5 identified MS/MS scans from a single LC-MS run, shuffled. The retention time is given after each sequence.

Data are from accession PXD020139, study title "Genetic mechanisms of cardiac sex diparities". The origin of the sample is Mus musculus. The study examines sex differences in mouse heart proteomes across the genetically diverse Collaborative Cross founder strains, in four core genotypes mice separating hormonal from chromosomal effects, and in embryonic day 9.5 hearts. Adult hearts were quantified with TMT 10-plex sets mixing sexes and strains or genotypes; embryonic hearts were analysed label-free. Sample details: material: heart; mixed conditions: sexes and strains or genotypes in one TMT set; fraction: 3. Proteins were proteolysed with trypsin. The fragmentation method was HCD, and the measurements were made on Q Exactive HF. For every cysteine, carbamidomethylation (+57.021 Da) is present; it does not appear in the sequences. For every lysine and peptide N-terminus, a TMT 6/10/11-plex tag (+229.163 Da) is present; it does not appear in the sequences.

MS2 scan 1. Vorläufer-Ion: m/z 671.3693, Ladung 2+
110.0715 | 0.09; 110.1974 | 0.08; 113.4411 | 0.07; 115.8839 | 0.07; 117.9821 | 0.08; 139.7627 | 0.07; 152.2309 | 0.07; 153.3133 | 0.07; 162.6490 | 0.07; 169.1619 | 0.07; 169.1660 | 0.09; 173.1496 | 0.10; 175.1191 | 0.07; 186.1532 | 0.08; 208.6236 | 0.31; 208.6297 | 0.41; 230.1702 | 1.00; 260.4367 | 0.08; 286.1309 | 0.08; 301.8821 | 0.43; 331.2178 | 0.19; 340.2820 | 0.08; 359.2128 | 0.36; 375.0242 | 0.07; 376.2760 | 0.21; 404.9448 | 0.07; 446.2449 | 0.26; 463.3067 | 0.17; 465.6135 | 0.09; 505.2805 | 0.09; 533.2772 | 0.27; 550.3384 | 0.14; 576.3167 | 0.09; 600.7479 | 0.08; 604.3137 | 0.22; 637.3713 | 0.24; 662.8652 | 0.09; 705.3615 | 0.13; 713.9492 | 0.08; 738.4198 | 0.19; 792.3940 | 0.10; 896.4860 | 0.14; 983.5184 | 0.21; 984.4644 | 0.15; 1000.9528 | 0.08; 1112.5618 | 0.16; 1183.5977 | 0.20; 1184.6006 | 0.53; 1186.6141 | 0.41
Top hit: ESSATSSSK
Conf.: confident, 99%
Peak labels:
m/z 376.2760: y(1)
m/z 463.3067: y(2)
m/z 550.3384: y(3)
m/z 637.3713: y(4)
m/z 738.4198: y(5)
m/z 896.4860: y(7)
m/z 983.5184: y(8)
m/z 359.2128: b(1)
m/z 446.2449: b(2)
m/z 533.2772: b(3)
m/z 604.3137: b(4)
m/z 705.3615: b(5)
m/z 792.3940: b(6)
m/z 331.2178: a(1)
m/z 505.2805: a(3)
m/z 576.3167: a(4)
m/z 230.1702: cleaved tag
RT (min): 30.6

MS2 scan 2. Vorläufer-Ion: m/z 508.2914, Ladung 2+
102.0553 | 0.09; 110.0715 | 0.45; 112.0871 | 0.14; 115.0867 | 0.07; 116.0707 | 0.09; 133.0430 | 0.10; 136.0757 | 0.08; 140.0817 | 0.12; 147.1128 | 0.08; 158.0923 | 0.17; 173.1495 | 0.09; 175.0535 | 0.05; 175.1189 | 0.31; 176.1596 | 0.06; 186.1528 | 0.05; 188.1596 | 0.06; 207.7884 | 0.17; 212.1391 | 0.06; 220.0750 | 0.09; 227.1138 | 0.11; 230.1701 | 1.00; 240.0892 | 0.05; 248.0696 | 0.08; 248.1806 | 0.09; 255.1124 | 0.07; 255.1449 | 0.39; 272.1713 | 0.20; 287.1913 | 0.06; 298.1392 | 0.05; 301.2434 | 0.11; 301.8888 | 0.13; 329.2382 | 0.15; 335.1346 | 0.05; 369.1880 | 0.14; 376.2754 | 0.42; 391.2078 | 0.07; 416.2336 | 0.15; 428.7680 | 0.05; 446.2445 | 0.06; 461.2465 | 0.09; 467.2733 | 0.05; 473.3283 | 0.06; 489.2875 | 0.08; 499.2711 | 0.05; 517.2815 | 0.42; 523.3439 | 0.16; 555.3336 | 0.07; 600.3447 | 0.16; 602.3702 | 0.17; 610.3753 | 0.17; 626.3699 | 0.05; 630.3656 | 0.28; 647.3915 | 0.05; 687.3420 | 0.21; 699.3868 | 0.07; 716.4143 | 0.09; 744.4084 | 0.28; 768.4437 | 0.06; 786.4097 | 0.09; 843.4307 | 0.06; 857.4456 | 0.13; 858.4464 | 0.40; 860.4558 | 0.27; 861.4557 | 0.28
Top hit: GETLNPR
Conf.: confident, 99%
Peak labels:
m/z 175.1189: y(1)
m/z 272.1713: y(2)
m/z 600.3447: y(5)
m/z 287.1913: b(1)
m/z 416.2336: b(2)
m/z 517.2815: b(3)
m/z 630.3656: b(4)
m/z 744.4084: b(5)
m/z 158.0923: y(1)-NH3
m/z 255.1449: y(2)-NH3
m/z 369.1880: y(3)-NH3
m/z 499.2711: b(3)-H2O
m/z 489.2875: a(3)
m/z 602.3702: a(4)
m/z 716.4143: a(5)
m/z 102.0553: imm E
m/z 112.0871: imm R-NH3
m/z 230.1701: cleaved tag
RT (min): 38.6

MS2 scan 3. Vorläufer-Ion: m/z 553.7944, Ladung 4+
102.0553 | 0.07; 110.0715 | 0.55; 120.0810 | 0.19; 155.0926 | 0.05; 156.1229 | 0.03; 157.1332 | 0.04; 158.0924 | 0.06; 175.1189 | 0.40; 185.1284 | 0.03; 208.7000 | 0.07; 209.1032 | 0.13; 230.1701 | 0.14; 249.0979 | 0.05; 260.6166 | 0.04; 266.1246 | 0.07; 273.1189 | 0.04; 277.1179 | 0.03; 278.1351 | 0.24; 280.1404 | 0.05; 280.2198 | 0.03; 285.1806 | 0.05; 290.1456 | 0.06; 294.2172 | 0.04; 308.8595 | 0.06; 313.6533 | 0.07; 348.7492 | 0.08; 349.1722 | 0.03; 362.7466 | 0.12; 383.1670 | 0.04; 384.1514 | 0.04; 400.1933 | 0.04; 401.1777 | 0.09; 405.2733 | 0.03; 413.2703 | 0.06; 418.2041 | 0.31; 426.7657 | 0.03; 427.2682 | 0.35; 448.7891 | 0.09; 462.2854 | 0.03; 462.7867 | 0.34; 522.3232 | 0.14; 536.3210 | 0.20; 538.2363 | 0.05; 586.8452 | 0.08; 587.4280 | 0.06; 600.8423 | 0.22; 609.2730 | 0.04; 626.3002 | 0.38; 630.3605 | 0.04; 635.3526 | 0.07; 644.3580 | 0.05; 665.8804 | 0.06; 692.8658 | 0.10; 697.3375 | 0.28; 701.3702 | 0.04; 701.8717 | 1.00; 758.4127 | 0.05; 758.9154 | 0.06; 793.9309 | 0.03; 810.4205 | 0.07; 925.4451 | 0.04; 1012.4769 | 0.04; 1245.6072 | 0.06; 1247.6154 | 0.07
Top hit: KHEAFESDLAAHQDR
Conf.: confident, 99%
Peak labels:
m/z 175.1189: y(1)
m/z 290.1456: y(2)
m/z 418.2041: y(3)
m/z 278.1351: y(4) 2+
m/z 626.3002: y(5)
m/z 313.6533: y(5) 2+
m/z 697.3375: y(6)
m/z 349.1722: y(6) 2+
m/z 810.4205: y(7)
m/z 925.4451: y(8)
m/z 1012.4769: y(9)
m/z 587.4280: b(1)
m/z 294.2172: b(1) 2+
m/z 362.7466: b(2) 2+
m/z 427.2682: b(3) 2+
m/z 285.1806: b(3) 3+
m/z 462.7867: b(4) 2+
m/z 308.8595: b(4) 3+
m/z 536.3210: b(5) 2+
m/z 600.8423: b(6) 2+
m/z 644.3580: b(7) 2+
m/z 701.8717: b(8) 2+
m/z 758.4127: b(9) 2+
m/z 793.9309: b(10) 2+
m/z 158.0924: y(1)-NH3
m/z 273.1189: y(2)-NH3
m/z 400.1933: y(3)-H2O
m/z 401.1777: y(3)-NH3
m/z 538.2363: y(4)-NH3
m/z 609.2730: y(5)-NH3
m/z 635.3526: b(7)-H2O 2+
m/z 692.8658: b(8)-H2O 2+
m/z 157.1332: LA-CO internal
m/z 185.1284: LA internal
m/z 209.1032: AH internal
m/z 266.1246: HQ internal
m/z 277.1179: FE internal
m/z 280.1404: AAH internal
m/z 102.0553: imm E
m/z 110.0715: imm H
m/z 120.0810: imm F
m/z 230.1701: cleaved tag
m/z 758.9154: b(9) 2+ iso1
RT (min): 44.7

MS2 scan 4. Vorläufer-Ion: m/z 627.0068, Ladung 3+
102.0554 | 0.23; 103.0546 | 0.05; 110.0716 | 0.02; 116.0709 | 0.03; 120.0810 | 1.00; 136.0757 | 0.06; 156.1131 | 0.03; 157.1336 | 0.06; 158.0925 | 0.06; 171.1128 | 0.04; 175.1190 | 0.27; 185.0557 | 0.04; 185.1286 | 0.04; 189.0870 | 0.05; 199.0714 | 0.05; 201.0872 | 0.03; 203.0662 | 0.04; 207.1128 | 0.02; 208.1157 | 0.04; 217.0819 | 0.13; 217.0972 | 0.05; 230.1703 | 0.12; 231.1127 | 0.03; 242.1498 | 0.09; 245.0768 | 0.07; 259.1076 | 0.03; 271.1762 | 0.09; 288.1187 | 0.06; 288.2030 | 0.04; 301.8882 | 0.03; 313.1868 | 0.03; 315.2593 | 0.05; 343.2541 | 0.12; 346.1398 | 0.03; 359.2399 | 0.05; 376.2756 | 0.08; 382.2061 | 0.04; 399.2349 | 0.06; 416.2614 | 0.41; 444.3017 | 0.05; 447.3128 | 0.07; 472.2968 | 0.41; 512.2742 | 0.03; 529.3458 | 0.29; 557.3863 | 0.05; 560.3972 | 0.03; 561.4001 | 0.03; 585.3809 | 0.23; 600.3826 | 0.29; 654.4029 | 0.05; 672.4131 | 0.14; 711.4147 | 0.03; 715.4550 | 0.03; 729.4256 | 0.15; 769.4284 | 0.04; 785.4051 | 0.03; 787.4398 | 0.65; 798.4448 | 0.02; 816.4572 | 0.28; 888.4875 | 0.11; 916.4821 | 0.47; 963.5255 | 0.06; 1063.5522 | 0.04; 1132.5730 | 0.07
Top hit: LEISDEFSEAIGALR
Conf.: confident, 99%
Peak labels:
m/z 175.1190: y(1)
m/z 288.2030: y(2)
m/z 359.2399: y(3)
m/z 416.2614: y(4)
m/z 529.3458: y(5)
m/z 600.3826: y(6)
m/z 729.4256: y(7)
m/z 816.4572: y(8)
m/z 963.5255: y(9)
m/z 343.2541: b(1)
m/z 472.2968: b(2)
m/z 585.3809: b(3)
m/z 672.4131: b(4)
m/z 787.4398: b(5)
m/z 916.4821: b(6)
m/z 1063.5522: b(7)
m/z 158.0925: y(1)-NH3
m/z 271.1762: y(2)-NH3
m/z 399.2349: y(4)-NH3
m/z 711.4147: y(7)-H2O
m/z 798.4448: y(8)-H2O
m/z 654.4029: b(4)-H2O
m/z 769.4284: b(5)-H2O
m/z 1132.5730: b(8)-H2O
m/z 315.2593: a(1)
m/z 444.3017: a(2)
m/z 557.3863: a(3)
m/z 888.4875: a(6)
m/z 157.1336: AI-CO internal
m/z 171.1128: IG internal
m/z 185.0557: SD-H2O internal
m/z 185.1286: AI internal
m/z 189.0870: SE-CO internal
m/z 199.0714: SE-H2O internal
m/z 201.0872: EA internal
m/z 203.0662: SD internal
m/z 217.0819: SE internal
m/z 242.1498: AIG internal
m/z 245.0768: DE internal
m/z 288.1187: SEA internal
m/z 313.1868: AIGA internal
m/z 102.0554: imm E
m/z 120.0810: imm F
m/z 230.1703: cleaved tag
RT (min): 132.5

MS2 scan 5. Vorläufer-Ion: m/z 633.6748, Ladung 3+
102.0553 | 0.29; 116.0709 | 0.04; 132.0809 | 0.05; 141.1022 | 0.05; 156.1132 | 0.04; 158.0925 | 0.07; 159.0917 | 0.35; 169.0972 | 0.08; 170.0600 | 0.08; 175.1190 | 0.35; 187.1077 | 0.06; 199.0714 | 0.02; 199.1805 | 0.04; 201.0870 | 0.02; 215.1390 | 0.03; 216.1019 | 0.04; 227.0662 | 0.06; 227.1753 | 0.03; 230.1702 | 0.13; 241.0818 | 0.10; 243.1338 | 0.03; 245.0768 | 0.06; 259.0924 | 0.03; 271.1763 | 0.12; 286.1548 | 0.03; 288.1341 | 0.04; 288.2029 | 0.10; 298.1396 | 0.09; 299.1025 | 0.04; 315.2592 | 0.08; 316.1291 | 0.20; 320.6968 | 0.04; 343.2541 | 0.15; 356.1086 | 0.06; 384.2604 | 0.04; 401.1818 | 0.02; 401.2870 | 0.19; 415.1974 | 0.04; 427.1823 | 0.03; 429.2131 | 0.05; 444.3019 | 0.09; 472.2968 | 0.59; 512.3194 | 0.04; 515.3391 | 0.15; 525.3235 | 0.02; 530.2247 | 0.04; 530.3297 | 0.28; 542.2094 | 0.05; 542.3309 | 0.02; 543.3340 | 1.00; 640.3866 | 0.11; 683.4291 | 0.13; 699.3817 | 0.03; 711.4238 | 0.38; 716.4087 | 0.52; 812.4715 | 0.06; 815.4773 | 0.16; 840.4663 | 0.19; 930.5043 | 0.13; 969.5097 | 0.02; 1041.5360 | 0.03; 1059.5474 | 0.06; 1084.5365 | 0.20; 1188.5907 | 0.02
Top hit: LEAPAEEDVWEILR
Conf.: confident, 99%
Peak labels:
m/z 175.1190: y(1)
m/z 288.2029: y(2)
m/z 401.2870: y(3)
m/z 530.3297: y(4)
m/z 716.4087: y(5)
m/z 815.4773: y(6)
m/z 930.5043: y(7)
m/z 1059.5474: y(8)
m/z 1188.5907: y(9)
m/z 343.2541: b(1)
m/z 472.2968: b(2)
m/z 543.3340: b(3)
m/z 640.3866: b(4)
m/z 711.4238: b(5)
m/z 840.4663: b(6)
m/z 969.5097: b(7)
m/z 1084.5365: b(8)
m/z 158.0925: y(1)-NH3
m/z 271.1763: y(2)-NH3
m/z 384.2604: y(3)-NH3
m/z 512.3194: y(4)-H2O
m/z 699.3817: y(5)-NH3
m/z 1041.5360: y(8)-H2O
m/z 525.3235: b(3)-H2O
m/z 315.2592: a(1)
m/z 444.3019: a(2)
m/z 515.3391: a(3)
m/z 683.4291: a(5)
m/z 812.4715: a(6)
m/z 141.1022: AP-CO internal
m/z 169.0972: AP internal
m/z 199.1805: IL-CO internal
m/z 201.0870: EA internal
m/z 215.1390: EI-CO internal
m/z 227.0662: ED-H2O internal
m/z 227.1753: IL internal
m/z 241.0818: EE-H2O internal
m/z 243.1338: EI internal
m/z 245.0768: ED internal
m/z 259.0924: EE internal
m/z 286.1548: VW internal
m/z 288.1341: WE-CO internal
m/z 298.1396: EAP internal
m/z 316.1291: WE internal
m/z 401.1818: DVW internal
m/z 415.1974: VWE internal
m/z 427.1823: PAEE internal
m/z 429.2131: WEI internal
m/z 530.2247: EDVW internal
m/z 542.2094: PAEED internal
m/z 102.0553: imm E
m/z 159.0917: imm W
m/z 230.1702: cleaved tag
RT (min): 127.5